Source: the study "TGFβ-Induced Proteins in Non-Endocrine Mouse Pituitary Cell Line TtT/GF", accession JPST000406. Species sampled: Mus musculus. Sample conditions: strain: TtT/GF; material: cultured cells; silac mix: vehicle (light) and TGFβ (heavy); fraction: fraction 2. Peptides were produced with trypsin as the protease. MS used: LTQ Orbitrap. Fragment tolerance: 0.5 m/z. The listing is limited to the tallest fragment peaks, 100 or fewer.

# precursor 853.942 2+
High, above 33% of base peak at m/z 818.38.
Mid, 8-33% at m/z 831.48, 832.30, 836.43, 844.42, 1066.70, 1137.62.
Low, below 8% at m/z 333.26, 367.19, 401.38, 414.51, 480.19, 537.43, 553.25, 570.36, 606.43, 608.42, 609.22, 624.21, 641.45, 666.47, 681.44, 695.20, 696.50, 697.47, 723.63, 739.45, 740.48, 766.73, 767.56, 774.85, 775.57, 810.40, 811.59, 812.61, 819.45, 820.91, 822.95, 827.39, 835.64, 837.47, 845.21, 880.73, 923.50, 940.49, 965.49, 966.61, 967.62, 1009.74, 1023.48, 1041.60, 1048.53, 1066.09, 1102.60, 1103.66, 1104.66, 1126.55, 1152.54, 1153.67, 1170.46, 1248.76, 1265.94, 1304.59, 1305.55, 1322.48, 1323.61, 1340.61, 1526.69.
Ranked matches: {"VDNIQAGELTEGIWR[Label:13C(6)]": 0.99}
Modifications: a heavy SILAC label on R15
Molecular formula: C68[13C]6H117N21O25
Share of listed intensity explained: 27%
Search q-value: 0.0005
Organism: Mus musculus
Order taken from the database: V1-I4, G12-I13, W14-R15
Annotation: 367.19 (y2) | 537.43 (y4) | 553.25 (b5-NH3) | 666.47 (y5) | 681.44 (b7-NH3) | 767.56 (y6) | 810.40 (b8-NH3) | 811.59 (b8-NH3 13C) | 880.73 (y7) | 923.50 (b9-NH3) | 940.49 (b9) | 1009.74 (y8) | 1066.70 (y9) | 1137.62 (y10) | 1170.46 (b11) | 1265.94 (y11) | 1340.61 (b13)